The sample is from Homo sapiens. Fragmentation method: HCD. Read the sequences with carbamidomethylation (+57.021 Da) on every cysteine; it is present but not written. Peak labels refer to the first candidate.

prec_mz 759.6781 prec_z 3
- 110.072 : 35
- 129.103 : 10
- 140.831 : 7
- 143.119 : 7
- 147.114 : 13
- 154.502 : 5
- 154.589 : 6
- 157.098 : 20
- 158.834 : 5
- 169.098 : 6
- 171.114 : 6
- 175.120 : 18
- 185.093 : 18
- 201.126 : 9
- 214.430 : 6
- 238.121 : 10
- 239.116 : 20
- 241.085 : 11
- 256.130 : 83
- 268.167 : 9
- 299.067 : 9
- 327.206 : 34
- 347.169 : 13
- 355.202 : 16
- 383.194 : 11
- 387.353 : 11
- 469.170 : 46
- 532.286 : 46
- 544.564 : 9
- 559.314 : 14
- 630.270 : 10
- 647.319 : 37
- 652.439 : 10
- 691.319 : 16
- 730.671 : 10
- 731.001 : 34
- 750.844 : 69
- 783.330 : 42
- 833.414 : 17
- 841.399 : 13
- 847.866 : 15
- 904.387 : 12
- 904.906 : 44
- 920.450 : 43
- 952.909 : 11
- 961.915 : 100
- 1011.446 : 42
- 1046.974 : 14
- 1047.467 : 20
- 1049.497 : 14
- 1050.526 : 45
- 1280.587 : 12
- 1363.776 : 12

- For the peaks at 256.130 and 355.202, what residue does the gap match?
  A gap of 99.072 fits valine (V), residue mass 99.068.

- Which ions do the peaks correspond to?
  {"143.119": "internal-AV-CO", "157.098": "a2", "169.098": "internal-PA", "171.114": "internal-AV", "175.120": "y1", "185.093": "b2", "238.121": "b3-H2O", "256.130": "b3", "268.167": "internal-PAV", "327.206": "a4", "347.169": "y3", "355.202": "b4", "383.194": "internal-PAVD", "532.286": "y5", "647.319": "y6", "783.330": "y14²⁺", "833.414": "y8", "841.399": "b8", "847.866": "y15²⁺", "904.387": "y16²⁺", "920.450": "y9", "952.909": "y17-H2O²⁺", "961.915": "y17²⁺", "1011.446": "y18²⁺", "1046.974": "y19²⁺", "1047.467": "y19²⁺ 13C", "1049.497": "y10"}

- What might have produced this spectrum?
  SPAVDLEEEEEESSVDGKGDR [99%]

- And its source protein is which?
  Pleckstrin homology domain-containing family G member 5 (PLEKHG5, O94827), residues 32 to 52.

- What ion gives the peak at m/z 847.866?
  Identity of m/z 847.866: y15²⁺ - the last 15 residues (EEEEEESSVDGKGDR), charge 2+.